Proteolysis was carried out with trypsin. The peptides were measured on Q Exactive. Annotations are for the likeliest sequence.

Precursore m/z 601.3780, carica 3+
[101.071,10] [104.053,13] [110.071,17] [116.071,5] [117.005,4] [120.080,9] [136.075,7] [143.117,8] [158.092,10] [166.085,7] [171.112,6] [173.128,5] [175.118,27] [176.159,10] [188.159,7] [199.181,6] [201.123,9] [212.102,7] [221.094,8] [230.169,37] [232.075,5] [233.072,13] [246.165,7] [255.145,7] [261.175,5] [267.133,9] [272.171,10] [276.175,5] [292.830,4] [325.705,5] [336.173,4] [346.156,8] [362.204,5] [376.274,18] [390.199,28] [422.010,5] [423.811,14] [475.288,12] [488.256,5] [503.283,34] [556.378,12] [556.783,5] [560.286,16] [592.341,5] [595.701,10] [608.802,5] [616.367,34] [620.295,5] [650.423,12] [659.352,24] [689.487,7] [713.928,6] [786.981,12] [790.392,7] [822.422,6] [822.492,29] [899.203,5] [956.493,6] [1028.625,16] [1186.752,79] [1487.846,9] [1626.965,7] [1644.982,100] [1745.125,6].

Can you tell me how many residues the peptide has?
The peptide is 9 residues long.

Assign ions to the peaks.
230.17 intact tag | 362.20 a1 | 376.27 y1 | 390.20 b1 | 423.81 y3(2+) | 475.29 a2 | 503.28 b2 | 595.70 precursor-NH3(3+) | 616.37 b3 | 650.42 y7(2+) | 713.93 b8(2+) | 1186.75 y6

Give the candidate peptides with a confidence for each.
1. (tmt)-C(cam)IIPNELK(tmt)K(tmt) (probable)

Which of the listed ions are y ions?
y1, y3, y6 and y7.

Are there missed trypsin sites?
Missed cleavages: 1; C-terminal to K8.

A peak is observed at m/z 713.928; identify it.
m/z 713.928 is due to b8(2+), that is, the first 8 residues (CIIPNELK), charge 2+.

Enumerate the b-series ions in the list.
b1, b2, b3 and b8.